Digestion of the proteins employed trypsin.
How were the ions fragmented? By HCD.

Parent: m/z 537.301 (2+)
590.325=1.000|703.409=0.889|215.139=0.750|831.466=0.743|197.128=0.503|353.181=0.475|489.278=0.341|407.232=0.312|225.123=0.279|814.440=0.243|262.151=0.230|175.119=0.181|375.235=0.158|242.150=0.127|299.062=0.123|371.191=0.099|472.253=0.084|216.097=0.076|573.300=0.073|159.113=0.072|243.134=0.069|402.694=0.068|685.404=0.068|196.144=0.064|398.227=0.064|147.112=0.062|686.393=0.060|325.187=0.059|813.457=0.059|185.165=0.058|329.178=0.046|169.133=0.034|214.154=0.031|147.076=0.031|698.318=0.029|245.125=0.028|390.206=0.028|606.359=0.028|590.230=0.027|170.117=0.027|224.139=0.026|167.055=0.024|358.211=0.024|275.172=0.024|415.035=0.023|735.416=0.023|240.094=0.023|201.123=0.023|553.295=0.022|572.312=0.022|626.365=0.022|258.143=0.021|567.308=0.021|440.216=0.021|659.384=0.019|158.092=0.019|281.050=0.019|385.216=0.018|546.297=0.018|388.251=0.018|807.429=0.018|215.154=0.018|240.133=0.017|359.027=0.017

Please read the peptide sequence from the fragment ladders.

For the precursor at m/z 537.301 in charge state 2+, the neutral mass is 1072.587 Da.

y series | from C-terminus | start H2O + H+ (19.018):
y1 175.119: +156.101 = R
y2 262.151: +87.032 = S
y3 375.235: +113.084 = L/I
y4 489.278: +114.043 = N
y5 590.325: +101.047 = T
y6 703.409: +113.084 = L/I
y7 831.466: +128.057 = Q
From the last y ion to the whole peptide (MH+): 242.13 = tentatively E + L/I, or K + N, order unknown

b-ion series, N-terminus onward, starting at 1.007 (a proton):
b2 243.134: +242.127 = tentatively E + L/I, or K + N, order unknown
b3 371.191: +128.057 = Q

Partial sequence: [242.127]QLTNLSR. Any L could be I.

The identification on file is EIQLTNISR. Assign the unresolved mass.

EI accounts for the 242.127 gap (calc. 242.127).
The whole peptide comes to 1072.588 Da, against 1072.587 measured.

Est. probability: 0.99
Peak identities: {"y5+": 590.33, "y6+": 703.41, "a2+": 215.14, "y7+": 831.47, "b3-H2O+": 353.18, "y4+": 489.28, "y7-H2O++": 407.23, "b2-H2O+": 225.12, "y7-NH3+": 814.44, "y2+": 262.15, "y1+": 175.12, "y3+": 375.24, "int IQ": 242.15, "b3+": 371.19, "y4-NH3+": 472.25, "int TN": 216.10, "y5-NH3+": 573.30, "b2+": 243.13, "y6-H2O+": 685.40, "y7-H2O+": 813.46, "int IQ-CO": 214.15, "y2-NH3+": 245.13, "y3-NH3+": 358.21, "int IS": 201.12, "y5-H2O+": 572.31, "b5-H2O+": 567.31, "y1-NH3+": 158.09}